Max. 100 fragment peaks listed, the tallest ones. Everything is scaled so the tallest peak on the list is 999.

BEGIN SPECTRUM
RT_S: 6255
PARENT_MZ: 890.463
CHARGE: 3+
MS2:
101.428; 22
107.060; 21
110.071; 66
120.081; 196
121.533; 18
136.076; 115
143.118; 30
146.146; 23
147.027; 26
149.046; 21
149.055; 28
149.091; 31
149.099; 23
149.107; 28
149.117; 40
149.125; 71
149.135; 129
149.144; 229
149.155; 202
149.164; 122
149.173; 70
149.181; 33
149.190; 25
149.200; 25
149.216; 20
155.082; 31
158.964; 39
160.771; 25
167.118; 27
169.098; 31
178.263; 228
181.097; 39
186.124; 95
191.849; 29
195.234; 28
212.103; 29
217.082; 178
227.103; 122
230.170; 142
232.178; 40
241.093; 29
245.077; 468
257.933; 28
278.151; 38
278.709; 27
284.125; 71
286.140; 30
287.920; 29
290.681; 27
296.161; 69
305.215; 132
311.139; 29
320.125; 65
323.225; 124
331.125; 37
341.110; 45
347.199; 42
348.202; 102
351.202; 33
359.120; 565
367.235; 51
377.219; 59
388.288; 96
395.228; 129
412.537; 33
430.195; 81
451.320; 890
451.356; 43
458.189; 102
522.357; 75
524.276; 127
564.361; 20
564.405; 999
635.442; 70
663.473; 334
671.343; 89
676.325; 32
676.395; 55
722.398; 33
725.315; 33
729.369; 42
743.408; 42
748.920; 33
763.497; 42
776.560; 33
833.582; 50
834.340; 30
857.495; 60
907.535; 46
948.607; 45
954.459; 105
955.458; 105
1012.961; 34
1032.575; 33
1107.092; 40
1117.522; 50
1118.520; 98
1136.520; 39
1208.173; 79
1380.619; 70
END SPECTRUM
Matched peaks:
451.320  y1
564.405  y2
663.473  y3
776.560  y4
833.582  y5
948.607  y6
245.077  b2
359.120  b3
458.189  b4
341.110  b3-H2O
217.082  a2
331.125  a3
430.195  a4
155.082  GP internal
227.103  PE internal
278.151  PPT-H2O internal
284.125  GPE internal
286.140  DGL internal
296.161  PPT internal
311.139  YF internal
320.125  FDG internal
395.228  VPPT internal
524.276  PPTVE internal
671.343  PPTVEF internal
120.081  imm F
136.076  imm Y
305.215  whole tag
ID: DENVPPTVEFGPEYFDGLVIK(+304.21)
Match probability: 0.90
Theoretical neutral mass: 2668.3597 Da
Intensity explained: 56%
Cleavages seen: 9 of 20
Source protein: Titin (Ttn, A2ASS6)
Species: Mus musculus
Neutral mass: 2668.367 Da

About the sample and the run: The biological material was derived from Mus musculus. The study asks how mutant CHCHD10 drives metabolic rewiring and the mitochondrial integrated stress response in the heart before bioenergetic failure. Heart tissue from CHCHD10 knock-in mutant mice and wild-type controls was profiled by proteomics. The sample: material: heart. The protein sample was treated with trypsin for digestion. Acquired on Orbitrap Fusion Lumos with HCD.